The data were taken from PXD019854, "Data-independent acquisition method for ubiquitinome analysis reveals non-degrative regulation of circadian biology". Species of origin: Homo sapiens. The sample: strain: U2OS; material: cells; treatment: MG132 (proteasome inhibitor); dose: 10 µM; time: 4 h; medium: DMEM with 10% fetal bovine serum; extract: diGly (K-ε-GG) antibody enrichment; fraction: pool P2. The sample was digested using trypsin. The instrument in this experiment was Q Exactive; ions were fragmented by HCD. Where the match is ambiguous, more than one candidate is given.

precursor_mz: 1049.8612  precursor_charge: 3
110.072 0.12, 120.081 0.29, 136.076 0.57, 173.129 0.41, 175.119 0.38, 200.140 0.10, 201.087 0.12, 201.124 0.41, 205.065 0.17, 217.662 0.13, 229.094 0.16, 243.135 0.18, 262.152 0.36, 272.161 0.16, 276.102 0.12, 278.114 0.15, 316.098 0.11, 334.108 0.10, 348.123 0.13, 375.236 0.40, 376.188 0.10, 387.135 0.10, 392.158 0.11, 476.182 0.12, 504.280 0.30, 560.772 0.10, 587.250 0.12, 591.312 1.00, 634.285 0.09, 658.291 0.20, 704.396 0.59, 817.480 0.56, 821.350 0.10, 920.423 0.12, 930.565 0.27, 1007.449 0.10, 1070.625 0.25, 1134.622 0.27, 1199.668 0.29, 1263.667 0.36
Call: SIAEM[+15.9949]GAYVSLLEYNNIEGM[+15.9949]ILLSELSR [probable, 90%]
Mods: oxidation on M5 and oxidation on M20; Formula: C137H223N33O47S2; Calculated monoisotopic mass: 3146.5516 Da; Explained intensity: 88%; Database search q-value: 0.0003; Neutral mass: 3146.562 Da; Order not shown by the fragments: S1-I2, E4-I17, G19-M20
Ion assignments: y1+ = 175.119, y2+ = 262.152, y3+ = 375.236, y4+ = 504.280, y5+ = 591.312, y6+ = 704.396, y7+ = 817.480, y8+ = 930.565, y10+ = 1134.622, y11+ = 1263.667, b2+ = 201.124, b3+ = 272.161, y10-CH4SO+ = 1070.625, y11-CH4SO+ = 1199.668, b6-H2O+ = 587.250, b7-H2O+ = 658.291, b8-H2O+ = 821.350, b9-H2O+ = 920.423, b10-H2O+ = 1007.449, a2+ = 173.129, int(AE) = 201.087, int(M[+15.9949]G) = 205.065, int(NN) = 229.094, int(LE) = 243.135, int(M[+15.9949]GA) = 276.102, int(YN) = 278.114, int(EM[+15.9949]G-H2O) = 316.098, int(EM[+15.9949]G) = 334.108, int(AEM[+15.9949]) = 348.123, int(YNN) = 392.158, Y immonium = 136.076